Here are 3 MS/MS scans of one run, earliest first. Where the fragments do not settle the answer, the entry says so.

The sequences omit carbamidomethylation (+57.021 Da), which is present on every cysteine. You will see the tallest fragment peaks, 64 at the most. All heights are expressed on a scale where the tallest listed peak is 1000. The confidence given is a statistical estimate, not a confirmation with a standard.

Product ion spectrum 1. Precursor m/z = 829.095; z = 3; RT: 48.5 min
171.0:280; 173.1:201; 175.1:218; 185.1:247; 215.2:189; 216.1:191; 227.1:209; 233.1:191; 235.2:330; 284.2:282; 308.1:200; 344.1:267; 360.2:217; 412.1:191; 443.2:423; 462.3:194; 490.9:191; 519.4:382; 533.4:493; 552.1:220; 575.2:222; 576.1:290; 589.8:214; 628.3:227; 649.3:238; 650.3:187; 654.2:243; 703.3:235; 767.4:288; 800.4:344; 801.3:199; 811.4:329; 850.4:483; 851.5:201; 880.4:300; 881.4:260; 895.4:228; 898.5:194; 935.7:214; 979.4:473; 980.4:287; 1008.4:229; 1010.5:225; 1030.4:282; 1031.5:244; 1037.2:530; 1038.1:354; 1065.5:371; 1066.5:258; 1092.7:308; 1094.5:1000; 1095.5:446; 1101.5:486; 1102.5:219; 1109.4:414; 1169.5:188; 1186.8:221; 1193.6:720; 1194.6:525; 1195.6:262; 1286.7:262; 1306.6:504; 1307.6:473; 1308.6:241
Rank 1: LGIQTDDKGHIIVDEFQNTNVK as its M+1 isotope
How sure: 0.85
Chemical formula: C108H174N30O37 | Organism: Homo sapiens | Observed mass: 2484.263 Da (M+1 peak)
Labelled peaks: 360.2 = y3; 575.2 = y5; 703.3 = y6; 850.4 = y7; 979.4 = y8; 1094.5 = y9; 1193.6 = y10; 1306.6 = y11; 654.2 = y11 2+; 1037.2 = y18 2+; 1101.5 = y19 2+; 171.0 = b2; 284.2 = b3; 412.1 = b4; 628.3 = b6; 1065.5 = b10; 533.4 = b10 2+; 589.8 = b11 2+; 1169.5 = b21 2+; 443.2 = y4-H2O; 851.5 = y7 iso1; 980.4 = y8 iso1; 1066.5 = b10 iso1; 1095.5 = y9 iso1; 1194.6 = y10 iso1; 1307.6 = y11 iso1

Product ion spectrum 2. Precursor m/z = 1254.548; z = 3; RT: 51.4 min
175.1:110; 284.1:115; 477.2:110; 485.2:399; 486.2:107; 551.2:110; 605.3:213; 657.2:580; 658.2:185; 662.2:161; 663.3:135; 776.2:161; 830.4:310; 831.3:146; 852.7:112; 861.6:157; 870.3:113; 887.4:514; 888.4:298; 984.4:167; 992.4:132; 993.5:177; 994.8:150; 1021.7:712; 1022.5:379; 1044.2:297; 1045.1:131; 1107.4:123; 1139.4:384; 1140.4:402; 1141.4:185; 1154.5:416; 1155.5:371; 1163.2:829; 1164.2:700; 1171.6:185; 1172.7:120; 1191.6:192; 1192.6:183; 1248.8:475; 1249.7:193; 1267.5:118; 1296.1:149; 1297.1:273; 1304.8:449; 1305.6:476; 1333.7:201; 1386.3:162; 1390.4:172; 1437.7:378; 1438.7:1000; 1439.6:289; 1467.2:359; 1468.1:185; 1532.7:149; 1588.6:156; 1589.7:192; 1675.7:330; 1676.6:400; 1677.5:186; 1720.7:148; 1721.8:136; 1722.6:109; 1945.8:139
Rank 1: GPQGHQGPAGPP(ox)GP(ox)P(ox)GP(ox)P(ox)GPP(ox)GVSGGGYDFGYDGDFYR
How sure: 0.70
Observed mass: 3760.622 Da
Labelled peaks: 175.1 = y1; 485.2 = y3; 657.2 = y5; 992.4 = y8; 1139.4 = y9; 1588.6 = y14; 1675.7 = y15; 1021.7 = y19 2+; 1163.2 = y22 2+; 1191.6 = y23 2+; 1304.8 = y25 2+; 477.2 = b5; 605.3 = b6; 662.2 = b7; 830.4 = b9; 887.4 = b10; 984.4 = b11; 1154.5 = b13; 1267.5 = b14; 1437.7 = b16; 1720.7 = b19; 994.8 = b22 2+; 1044.2 = b23 2+; 870.3 = b10-NH3; 1532.7 = b17-H2O; 1107.4 = b25-NH3 2+ or b25-H2O 2+; 1248.8 = precursor-H2O 3+; 486.2 = y3 iso1; 658.2 = y5 iso1; 831.3 = b9 iso1; 888.4 = b10 iso1; 1155.5 = b13 iso1; 1589.7 = y14 iso1; 1676.6 = y15 iso1; 1721.8 = b19 iso1

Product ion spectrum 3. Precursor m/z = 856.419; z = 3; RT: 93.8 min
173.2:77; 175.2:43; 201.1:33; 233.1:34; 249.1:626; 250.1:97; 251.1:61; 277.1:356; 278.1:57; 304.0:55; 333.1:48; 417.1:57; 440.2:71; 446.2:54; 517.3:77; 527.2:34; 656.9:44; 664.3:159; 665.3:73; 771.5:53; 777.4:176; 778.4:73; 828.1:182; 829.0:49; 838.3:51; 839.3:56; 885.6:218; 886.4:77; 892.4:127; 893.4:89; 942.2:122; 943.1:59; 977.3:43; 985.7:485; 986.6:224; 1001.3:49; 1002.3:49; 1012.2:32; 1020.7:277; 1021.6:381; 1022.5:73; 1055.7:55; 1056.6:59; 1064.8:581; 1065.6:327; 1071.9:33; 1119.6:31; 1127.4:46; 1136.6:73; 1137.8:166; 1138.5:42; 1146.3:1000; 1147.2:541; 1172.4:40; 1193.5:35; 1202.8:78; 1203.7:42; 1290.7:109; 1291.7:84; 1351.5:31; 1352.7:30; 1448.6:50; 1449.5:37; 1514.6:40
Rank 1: YLYSASIDLNDGNVQDIFALASR with a sodium ion in place of a proton (+21.982 Da); the site is not settled
How sure: 0.90
Organism: Homo sapiens | Observed mass: 2566.235 Da
Labelled peaks: 175.2 = y1; 333.1 = y3; 446.2 = y4; 517.3 = y5; 664.3 = y6; 777.4 = y7; 892.4 = y8; 1119.6 = y10; 1290.7 = y12; 771.5 = y14 2+; 828.1 = y15 2+; 885.6 = y16 2+; 942.2 = y17 2+; 985.7 = y18 2+; 1064.8 = y20 2+; 1146.3 = y21 2+; 1202.8 = y22 2+; 277.1 = b2; 440.2 = b3; 527.2 = b4; 1448.6 = b13; 838.3 = b15 2+; 1137.8 = y21-NH3 2+; 249.1 = a2; 1020.7 = y19 2+ or y9; 665.3 = y6 iso1; 778.4 = y7 iso1; 893.4 = y8 iso1; 1291.7 = y12 iso1; 1449.5 = b13 iso1

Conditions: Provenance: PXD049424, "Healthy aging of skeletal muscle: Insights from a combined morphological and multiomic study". This one is from Homo sapiens. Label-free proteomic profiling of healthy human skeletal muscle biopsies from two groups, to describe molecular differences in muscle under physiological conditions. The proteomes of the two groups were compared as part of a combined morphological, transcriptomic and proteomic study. Sample details: material: skeletal muscle biopsy; clinical group: healthy (no neuromuscular disorder); extract: whole tissue protein lysate, tryptic digest. Proteins were digested with trypsin. MS2 spectra: HCD, acquired on Orbitrap Fusion Lumos. Fragments were measured at unit resolution, so match them within 0.5 m/z.